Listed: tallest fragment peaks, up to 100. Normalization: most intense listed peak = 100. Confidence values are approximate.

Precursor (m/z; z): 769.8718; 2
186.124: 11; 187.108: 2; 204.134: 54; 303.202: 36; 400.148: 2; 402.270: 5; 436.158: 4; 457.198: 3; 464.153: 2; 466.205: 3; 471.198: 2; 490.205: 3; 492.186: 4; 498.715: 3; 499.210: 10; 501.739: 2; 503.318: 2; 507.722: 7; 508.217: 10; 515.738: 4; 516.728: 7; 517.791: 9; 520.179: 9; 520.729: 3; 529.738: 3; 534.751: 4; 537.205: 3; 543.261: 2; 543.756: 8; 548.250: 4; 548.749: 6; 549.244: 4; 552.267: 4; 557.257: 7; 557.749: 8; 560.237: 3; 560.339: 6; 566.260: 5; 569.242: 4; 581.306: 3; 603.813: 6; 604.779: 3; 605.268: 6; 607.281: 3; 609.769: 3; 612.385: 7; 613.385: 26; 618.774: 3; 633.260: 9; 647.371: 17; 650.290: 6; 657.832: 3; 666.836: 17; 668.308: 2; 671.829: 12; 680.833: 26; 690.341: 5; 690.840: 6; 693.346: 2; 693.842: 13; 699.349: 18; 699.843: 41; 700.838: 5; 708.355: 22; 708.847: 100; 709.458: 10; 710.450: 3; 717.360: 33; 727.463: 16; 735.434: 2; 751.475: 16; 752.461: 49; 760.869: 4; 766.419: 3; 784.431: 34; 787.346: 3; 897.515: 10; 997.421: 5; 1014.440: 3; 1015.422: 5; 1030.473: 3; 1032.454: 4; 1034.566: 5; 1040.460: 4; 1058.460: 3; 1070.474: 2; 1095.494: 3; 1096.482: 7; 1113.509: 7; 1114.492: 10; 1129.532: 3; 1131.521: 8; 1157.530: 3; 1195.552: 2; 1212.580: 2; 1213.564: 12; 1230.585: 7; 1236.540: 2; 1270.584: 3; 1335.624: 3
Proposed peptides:
* (+57.02)-MSGGDHIHSGTVVGK: 0.60
* MSGGD(+57.02)HIHSGTVVGK: 0.05
* something else: 0.35
Neutral mass: 1537.729 Da
What each peak is (top candidate):
  186.124 y2-H2O
  187.108 y2-NH3
  204.134 y2
  303.202 y3
  402.270 y4
  490.205 b9(2+)
  503.318 y5
  517.791 y10(2+)
  560.237 b11-H2O(2+)
  560.339 y6
  569.242 b11(2+)
  603.813 y12(2+)
  609.769 b12-H2O(2+)
  618.774 b12(2+)
  647.371 y7
  666.836 y14-H2O(2+)
  668.308 b13(2+)
  760.869 precursor-H2O(2+)
  766.419 y8-H2O
  784.431 y8
  897.515 y9
  1034.566 y10
  1236.540 b12

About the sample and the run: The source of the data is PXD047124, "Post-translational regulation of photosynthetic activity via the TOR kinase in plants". The sample was taken from Nicotiana benthamiana. Experimental condition: material: leaf; treatment: vehicle (DMSO). Digestion enzyme: trypsin. Setup: Q Exactive, HCD.